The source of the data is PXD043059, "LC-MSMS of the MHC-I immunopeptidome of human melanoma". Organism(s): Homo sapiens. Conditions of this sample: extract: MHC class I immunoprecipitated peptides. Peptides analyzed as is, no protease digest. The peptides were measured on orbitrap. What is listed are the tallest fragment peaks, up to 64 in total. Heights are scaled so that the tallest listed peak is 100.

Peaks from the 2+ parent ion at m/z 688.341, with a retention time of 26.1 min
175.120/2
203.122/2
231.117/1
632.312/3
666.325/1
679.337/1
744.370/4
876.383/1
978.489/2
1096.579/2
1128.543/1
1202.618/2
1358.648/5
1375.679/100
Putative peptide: MVIREDNQTNR
Confidence: very likely
Formula: C54H94N20O20S
Explained intensity: 90%
Backbone bonds with an ion: 4 of 10
Source protein: Guanine nucleotide-binding protein G(s) subunit alpha isoforms short (GNAS, P63092)
Residues: 255-265
Measured neutral mass: 1374.667 Da
Order not shown by the fragments: M1-V2, I3-R4, E5-D6, N7-N10
Fragment ions: 175.120 [y1]; 203.122 [a2]; 231.117 [b2]; 632.312 [y5]; 679.337 [p-H2O++]; 744.370 [b6]; 876.383 [y7]; 1128.543 [y9-NH3]; 1375.679 [p]